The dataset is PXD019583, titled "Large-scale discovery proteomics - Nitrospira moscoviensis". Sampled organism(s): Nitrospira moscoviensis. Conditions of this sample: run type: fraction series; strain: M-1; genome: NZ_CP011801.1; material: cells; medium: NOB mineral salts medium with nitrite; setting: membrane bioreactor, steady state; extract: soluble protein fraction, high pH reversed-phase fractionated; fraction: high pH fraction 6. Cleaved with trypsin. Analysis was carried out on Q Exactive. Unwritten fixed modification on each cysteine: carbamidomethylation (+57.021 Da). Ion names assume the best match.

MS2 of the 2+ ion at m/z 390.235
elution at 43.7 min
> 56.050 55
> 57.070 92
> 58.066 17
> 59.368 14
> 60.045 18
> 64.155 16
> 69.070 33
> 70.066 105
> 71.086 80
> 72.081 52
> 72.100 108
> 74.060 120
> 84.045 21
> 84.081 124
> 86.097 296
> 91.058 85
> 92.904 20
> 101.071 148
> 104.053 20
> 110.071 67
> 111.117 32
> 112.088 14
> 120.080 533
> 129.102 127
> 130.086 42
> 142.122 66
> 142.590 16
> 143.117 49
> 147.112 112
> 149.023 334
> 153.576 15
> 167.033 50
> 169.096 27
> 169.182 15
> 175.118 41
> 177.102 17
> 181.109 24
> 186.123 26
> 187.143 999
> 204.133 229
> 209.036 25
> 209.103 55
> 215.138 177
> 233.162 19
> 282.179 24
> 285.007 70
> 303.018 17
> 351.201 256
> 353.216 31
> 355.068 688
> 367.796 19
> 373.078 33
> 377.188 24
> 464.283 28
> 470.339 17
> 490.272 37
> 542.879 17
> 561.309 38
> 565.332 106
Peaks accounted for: y1+ 147.11, y2+ 204.13, y3+ 351.20, y4+ 464.28, y5+ 565.33, b2+ 215.14, y1-H2O+ 129.10, y1-NH3+ 130.09, y2-H2O+ 186.12, a1+ 74.06, a2+ 187.14, imm(K-NH3) 84.08, imm(L/I) 86.10, imm(F) 120.08
Rank 1: TITLFGK
ID confidence: confident
Runners-up: -
Molecular formula: C37H62N8O10
Theoretical neutral mass: 778.4589 Da
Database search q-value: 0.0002
Protein match: Citramalate synthase (NITMOv2_4464, A0A0K2GIQ1)
Protein positions: 99-105
Protein's organism: Nitrospira moscoviensis
Neutral mass: 778.455 Da